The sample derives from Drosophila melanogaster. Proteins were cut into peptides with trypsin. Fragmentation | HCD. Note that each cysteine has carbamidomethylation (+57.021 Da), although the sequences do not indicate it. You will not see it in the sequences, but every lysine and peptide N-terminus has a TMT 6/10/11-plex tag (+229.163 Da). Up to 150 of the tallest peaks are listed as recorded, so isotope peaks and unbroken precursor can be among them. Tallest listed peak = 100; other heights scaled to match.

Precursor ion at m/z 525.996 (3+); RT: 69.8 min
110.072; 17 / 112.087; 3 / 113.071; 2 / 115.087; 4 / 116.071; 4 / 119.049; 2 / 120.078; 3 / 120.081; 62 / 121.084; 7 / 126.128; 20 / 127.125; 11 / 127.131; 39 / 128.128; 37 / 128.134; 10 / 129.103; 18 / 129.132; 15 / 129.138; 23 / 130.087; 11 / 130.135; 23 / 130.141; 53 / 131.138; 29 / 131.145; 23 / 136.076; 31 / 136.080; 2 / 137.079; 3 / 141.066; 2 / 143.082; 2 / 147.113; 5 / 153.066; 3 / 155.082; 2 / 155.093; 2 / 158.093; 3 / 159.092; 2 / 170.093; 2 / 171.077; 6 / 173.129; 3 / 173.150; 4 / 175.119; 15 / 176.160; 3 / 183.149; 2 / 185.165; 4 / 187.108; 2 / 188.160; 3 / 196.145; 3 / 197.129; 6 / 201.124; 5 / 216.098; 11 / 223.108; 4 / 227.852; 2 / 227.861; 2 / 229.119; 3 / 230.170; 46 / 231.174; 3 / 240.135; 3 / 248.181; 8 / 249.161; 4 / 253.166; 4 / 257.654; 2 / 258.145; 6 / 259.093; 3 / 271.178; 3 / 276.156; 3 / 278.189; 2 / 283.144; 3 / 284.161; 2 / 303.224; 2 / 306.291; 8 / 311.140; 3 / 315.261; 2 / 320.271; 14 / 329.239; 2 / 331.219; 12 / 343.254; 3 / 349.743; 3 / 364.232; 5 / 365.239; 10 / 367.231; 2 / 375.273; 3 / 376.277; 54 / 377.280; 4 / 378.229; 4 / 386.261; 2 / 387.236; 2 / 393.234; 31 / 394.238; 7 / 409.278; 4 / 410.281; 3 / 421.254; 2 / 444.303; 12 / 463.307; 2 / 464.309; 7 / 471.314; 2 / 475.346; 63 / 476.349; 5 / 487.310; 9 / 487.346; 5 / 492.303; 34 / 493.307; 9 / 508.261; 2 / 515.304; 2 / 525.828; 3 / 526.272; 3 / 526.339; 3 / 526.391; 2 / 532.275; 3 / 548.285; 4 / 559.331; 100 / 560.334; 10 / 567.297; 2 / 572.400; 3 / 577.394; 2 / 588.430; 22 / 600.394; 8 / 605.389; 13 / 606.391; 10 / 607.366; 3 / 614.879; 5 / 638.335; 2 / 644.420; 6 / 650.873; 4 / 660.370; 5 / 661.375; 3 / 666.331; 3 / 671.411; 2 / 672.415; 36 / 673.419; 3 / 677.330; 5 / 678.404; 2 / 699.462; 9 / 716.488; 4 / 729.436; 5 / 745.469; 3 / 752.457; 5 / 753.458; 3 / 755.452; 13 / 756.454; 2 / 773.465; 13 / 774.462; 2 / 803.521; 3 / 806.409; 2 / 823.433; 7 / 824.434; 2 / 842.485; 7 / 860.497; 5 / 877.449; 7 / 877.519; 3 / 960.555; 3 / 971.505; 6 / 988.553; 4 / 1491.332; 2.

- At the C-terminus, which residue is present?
  K (lysine).

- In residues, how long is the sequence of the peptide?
  10 residues long.

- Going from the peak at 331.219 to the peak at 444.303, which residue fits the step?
  Gap: 113.084 | Match: leucine or isoleucine (L/I) | Residue mass: 113.084

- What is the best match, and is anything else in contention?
  TLDLTSQLVK (secure)

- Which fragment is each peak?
  - y1+ +K, 376.28
- y2+ +V, 475.35
- y3+ +L, 588.43
- y4+ +Q, 716.49
- y5+ +S, 803.52
- y8+++ +DLT, 378.23
- b1+ +T, 331.22
- b2+ +L, 444.30
- b3+ +D, 559.33
- b4+ +L, 672.42
- b5+ +T, 773.47
- b6+ +S, 860.50
- b7+ +Q, 988.55
- y4-NH3+, 699.46
- y9-NH3++, 614.88
- b5-H2O+, 755.45
- b6-H2O+, 842.49
- a1+, 303.22
- a4+, 644.42
- a5+, 745.47
- a7+, 960.56
- cleaved tag, 230.17
- tag reporter, 126.13
- tag reporter, 127.13
- tag reporter, 127.13
- tag reporter, 128.13
- tag reporter, 128.13
- tag reporter, 129.13
- tag reporter, 129.14
- tag reporter, 130.14
- tag reporter, 130.14
- tag reporter, 131.14
- tag reporter, 131.15
- cleaved tag M+1, 231.17
- y1+ M+1, 377.28
- y2+ M+1, 476.35
- b3+ M+1, 560.33
- b4+ M+1, 673.42
- b5-H2O+ M+1, 756.45
- b5+ M+1, 774.46